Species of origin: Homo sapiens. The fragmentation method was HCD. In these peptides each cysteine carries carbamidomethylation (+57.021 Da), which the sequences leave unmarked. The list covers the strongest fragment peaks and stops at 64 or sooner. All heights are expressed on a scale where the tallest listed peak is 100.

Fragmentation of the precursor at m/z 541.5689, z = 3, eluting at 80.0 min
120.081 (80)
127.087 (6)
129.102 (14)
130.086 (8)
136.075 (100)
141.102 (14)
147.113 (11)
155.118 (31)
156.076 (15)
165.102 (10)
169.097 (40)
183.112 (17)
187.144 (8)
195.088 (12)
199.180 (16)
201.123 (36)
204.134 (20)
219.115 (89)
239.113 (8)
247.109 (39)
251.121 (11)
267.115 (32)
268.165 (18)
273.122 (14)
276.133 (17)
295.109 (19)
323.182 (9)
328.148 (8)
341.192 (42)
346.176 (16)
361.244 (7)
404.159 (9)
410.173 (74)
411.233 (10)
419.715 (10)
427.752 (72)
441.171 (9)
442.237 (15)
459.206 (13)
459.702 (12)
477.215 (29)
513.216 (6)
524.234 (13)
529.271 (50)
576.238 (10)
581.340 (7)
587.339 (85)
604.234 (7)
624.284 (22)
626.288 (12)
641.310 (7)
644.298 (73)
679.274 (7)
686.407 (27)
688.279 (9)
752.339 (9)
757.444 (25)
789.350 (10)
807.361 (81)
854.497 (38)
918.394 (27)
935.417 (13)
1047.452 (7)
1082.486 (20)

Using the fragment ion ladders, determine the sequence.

The precursor at m/z 541.5689, charge 3+, has a neutral mass of 1621.685 Da.

y ions, from the C-terminus, starting at water plus a proton (19.018):
y1 147.113: +128.095 = K
y2 204.134: +57.021 = G
y3 341.192: +137.058 = H
y4 442.237: +101.045 = T
y5 529.271: +87.034 = S
y6 644.298: +115.027 = D
y7 807.361: +163.063 = Y
y8 935.417: +128.056 = Q
y9 1082.486: +147.069 = F
From the end of the y ladder to the whole peptide (MH+): 540.21 = residues left unassigned

b series, N-terminal residue first, counted from a proton (1.007):
b2 247.109: +246.102 = possibly M(+15.99) + V (order not shown)
b3 410.173: +163.064 = Y
b5 688.279: +278.106 = possibly D + Y, or F + M (order not shown)

The complement of y 1082.486 lies 131.04 from b 410.173: M

Reading, N- to C-terminus: [246.102]YMFQYDSTHGK (unresolved stretches are given as masses).

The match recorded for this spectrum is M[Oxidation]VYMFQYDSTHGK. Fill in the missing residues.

The gap of 246.102 is M[Oxidation]V, calculated 246.104.
The whole peptide comes to 1621.691 Da, against 1621.685 measured.

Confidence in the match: firm
Ion assignments: imm. F (120.081), y1-H2O (129.102), y1-NH3 (130.086), imm. Y (136.075), y1 (147.113), b2-CH4SO (183.112), internal HG (195.088), y2 (204.134), a2 (219.115), internal TH (239.113), b2 (247.109), internal YM-CO (267.115), internal FQ (276.133), internal YM (295.109), y3-H2O (323.182), y3 (341.192), b3-CH4SO (346.176), b3 (410.173), internal DSTH (441.171), y4 (442.237), y8-H2O 2+ (459.206), y8-NH3 2+ (459.702), b4-CH4SO (477.215), y5 (529.271), b5-CH4SO (624.284), y6-H2O (626.288), y6 (644.298), b5 (688.279), b6-CH4SO (752.339), y7-H2O (789.350), y7 (807.361), y8-NH3 (918.394), y8 (935.417), y9 (1082.486)